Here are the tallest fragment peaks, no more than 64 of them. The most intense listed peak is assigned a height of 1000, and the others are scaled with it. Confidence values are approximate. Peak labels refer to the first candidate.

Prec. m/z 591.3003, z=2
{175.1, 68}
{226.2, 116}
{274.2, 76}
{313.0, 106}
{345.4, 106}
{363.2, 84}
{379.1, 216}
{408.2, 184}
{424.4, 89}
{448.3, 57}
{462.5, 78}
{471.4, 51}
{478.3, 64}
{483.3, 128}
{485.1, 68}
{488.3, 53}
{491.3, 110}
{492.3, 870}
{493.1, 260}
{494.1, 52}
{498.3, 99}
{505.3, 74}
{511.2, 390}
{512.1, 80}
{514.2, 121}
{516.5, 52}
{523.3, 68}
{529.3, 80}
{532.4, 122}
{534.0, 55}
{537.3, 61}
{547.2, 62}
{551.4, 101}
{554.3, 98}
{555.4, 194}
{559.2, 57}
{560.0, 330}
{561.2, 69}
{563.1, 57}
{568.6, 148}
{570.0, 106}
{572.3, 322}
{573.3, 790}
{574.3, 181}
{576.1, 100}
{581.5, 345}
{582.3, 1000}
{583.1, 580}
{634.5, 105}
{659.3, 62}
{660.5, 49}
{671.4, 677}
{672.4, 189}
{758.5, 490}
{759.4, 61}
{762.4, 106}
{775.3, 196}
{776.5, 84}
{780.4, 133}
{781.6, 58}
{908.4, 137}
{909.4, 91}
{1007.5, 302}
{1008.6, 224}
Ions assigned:
m/z 175.1: y1
m/z 274.2: y2
m/z 574.3: y5
m/z 671.4: y6
m/z 758.5: y7
m/z 492.3: y9²⁺
m/z 511.2: b5
m/z 908.4: b9
m/z 1007.5: b10
m/z 483.3: y9-H2O²⁺ or a5
m/z 582.3: precursor-H2O²⁺
m/z 512.1: b5 M+1
m/z 672.4: y6 M+1
m/z 759.4: y7 M+1
m/z 909.4: b9 M+1
m/z 1008.6: b10 M+1
Call: [-17.0265]-QSPQSPTQAVR
Estimated probability: 99%
Also possible: none close
Modifications: cyclisation to pyroglutamate on the N-terminus | Monoisotopic mass: 1180.5836 Da | Share of listed intensity explained: 43% | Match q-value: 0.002 | Protein match: Acetyl-CoA carboxylase, isoform A (Acc, A1Z784) | Residues: 1650-1660

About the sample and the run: The sample originates from Drosophila melanogaster. Experimental condition: material: embryo nuclear extract; time: 12 to 24 h embryos; treatment: bait Ez and jing (split-tag); genotype: split-tag transgenic line; method: split-tag affinity purification. Protease: trypsin. Fragmentation was done with CID. Low-resolution MS/MS; allow 0.5 m/z on fragment masses.